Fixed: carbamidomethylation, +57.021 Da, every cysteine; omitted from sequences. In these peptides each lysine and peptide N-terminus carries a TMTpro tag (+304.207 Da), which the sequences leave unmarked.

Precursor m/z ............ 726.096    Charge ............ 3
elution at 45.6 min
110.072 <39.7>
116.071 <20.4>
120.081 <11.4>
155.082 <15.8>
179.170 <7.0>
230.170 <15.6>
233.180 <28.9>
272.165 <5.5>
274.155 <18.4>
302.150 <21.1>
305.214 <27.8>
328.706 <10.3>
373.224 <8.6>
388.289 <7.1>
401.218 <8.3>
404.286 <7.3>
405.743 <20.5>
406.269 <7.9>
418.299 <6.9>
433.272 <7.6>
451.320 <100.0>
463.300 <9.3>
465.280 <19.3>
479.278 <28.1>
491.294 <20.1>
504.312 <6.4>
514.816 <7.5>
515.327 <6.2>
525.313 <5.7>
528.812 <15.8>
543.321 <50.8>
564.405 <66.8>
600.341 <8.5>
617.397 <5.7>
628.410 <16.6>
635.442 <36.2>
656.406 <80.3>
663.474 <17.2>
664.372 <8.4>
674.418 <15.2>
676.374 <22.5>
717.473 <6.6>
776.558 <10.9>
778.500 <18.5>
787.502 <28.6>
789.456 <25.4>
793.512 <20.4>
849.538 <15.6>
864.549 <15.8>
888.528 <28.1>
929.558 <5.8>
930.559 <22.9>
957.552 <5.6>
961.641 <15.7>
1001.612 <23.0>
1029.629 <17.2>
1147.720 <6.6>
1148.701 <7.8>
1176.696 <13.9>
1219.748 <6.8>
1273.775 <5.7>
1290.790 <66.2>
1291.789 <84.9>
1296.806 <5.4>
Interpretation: THLPGFVE(+14.02)QAE(+14.02)ALK, 0.90
Formula: C88[13C]14H164N20[15N]4O27
Theoretical neutral mass: 2175.2549 Da
Share of listed intensity explained: 48%
Bond coverage: 11 of 13
Precursor neutral mass: 2175.266 Da
Ion assignments: 451.320 (y1+) | 564.405 (y2+) | 635.442 (y3+) | 778.500 (y4+) | 849.538 (y5+) | 543.321 (b2+) | 272.165 (b2++) | 656.406 (b3+) | 328.706 (b3++) | 405.743 (b5++) | 957.552 (b6+) | 479.278 (b6++) | 528.812 (b7++) | 600.341 (b8++) | 664.372 (b9++) | 525.313 (b2-H2O+) | 515.327 (a2+) | 628.410 (a3+) | 929.558 (a6+) | 155.082 (internal PG) | 302.150 (internal PGF) | 401.218 (internal PGFV) | 110.072 (imm H) | 120.081 (imm F) | 305.214 (cleaved tag)

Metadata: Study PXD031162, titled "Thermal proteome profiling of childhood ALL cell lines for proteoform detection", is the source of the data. The sample was obtained from Homo sapiens. The sample: material: cells; health: childhood B cell precursor acute lymphoblastic leukemia; extract: soluble protein after heat treatment; fraction: 56. Peptides were generated by digestion with trypsin. The instrument in this experiment was Q Exactive HF; ions were fragmented by HCD.